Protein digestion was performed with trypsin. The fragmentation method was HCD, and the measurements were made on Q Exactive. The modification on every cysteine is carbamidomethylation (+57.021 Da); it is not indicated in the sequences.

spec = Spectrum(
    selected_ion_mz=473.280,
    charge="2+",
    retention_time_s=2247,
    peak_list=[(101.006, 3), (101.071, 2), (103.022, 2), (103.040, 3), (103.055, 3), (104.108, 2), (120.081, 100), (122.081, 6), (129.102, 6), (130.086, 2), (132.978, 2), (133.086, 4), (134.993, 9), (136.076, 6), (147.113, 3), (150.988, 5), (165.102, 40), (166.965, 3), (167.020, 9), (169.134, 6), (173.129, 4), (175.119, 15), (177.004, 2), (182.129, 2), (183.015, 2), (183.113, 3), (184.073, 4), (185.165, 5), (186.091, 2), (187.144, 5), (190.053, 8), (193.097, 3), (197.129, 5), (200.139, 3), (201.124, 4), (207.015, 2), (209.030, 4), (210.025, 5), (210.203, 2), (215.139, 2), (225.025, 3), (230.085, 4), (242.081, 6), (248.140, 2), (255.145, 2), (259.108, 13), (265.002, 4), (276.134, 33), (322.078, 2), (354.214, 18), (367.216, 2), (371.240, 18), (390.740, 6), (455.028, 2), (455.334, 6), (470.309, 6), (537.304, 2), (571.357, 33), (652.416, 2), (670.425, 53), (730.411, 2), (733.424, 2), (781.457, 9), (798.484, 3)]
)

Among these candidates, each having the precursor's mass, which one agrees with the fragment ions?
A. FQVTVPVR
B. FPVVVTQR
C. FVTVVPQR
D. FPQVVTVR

The answer is FQVTVPVR, option A. b and y ions matched: 7 for A, 2 for B, 2 for C and 2 for D.

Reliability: confident, 99%
Peak labels: immonium Q = 101.071, immonium F = 120.081, int. VP-28 = 169.134, int. VT-28 = 173.129, y1 = 175.119, int. VT-18 = 183.113, int. VP = 197.129, int. VT = 201.124, a2 = 248.140, b2-17 = 259.108, b2 = 276.134, y3-17 = 354.214, y3 = 371.240, y7-18(2+) = 390.740, y4 = 470.309, y5 = 571.357, y6-18 = 652.416, y6 = 670.425, y7-17 = 781.457, y7 = 798.484